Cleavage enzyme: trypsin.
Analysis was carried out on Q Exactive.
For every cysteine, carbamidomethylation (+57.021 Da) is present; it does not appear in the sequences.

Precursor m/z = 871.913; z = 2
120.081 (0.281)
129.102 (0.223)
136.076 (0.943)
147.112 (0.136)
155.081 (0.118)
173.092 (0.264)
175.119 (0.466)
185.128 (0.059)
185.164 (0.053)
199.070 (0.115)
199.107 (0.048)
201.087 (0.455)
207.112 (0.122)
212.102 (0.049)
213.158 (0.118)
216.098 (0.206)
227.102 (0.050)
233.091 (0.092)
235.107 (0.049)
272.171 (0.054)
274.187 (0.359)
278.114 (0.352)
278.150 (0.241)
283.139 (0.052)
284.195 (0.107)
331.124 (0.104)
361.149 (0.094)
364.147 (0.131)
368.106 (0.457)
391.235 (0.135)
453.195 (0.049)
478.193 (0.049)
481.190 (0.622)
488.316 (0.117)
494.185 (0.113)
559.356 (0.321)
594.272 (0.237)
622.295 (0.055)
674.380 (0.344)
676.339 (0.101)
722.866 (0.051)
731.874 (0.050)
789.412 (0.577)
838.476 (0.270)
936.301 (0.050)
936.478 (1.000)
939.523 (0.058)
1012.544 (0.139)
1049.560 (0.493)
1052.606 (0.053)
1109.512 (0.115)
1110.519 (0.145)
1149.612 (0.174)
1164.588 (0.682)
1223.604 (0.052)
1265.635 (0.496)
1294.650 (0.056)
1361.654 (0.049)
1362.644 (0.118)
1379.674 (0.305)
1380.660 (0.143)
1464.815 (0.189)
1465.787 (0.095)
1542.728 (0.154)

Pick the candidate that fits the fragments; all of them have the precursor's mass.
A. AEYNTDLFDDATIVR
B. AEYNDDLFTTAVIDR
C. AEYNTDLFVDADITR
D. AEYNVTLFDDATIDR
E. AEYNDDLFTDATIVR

A, peptide AEYNTDLFDDATIVR. Totals of matched b and y ions: 15 for A, 8 for B, 11 for C, 7 for D and 11 for E.

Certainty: near certain
Peak annotations: Imm-F = 120.08, Imm-Y = 136.08, a2 = 173.09, y1 = 175.12, int. IV-CO = 185.16, b2 = 201.09, int. IV = 213.16, int. NT = 216.10, y2 = 274.19, int. YN = 278.11, int. NTD = 331.12, b3 = 364.15, b4 = 478.19, y4 = 488.32, int. YNTD = 494.19, y5 = 559.36, y6 = 674.38, y7 = 789.41, y8 = 936.48, y9 = 1049.56, y10 = 1164.59, y11 = 1265.64, y12-H2O = 1361.65, y12-NH3 = 1362.64, y12 = 1379.67, y13 = 1542.73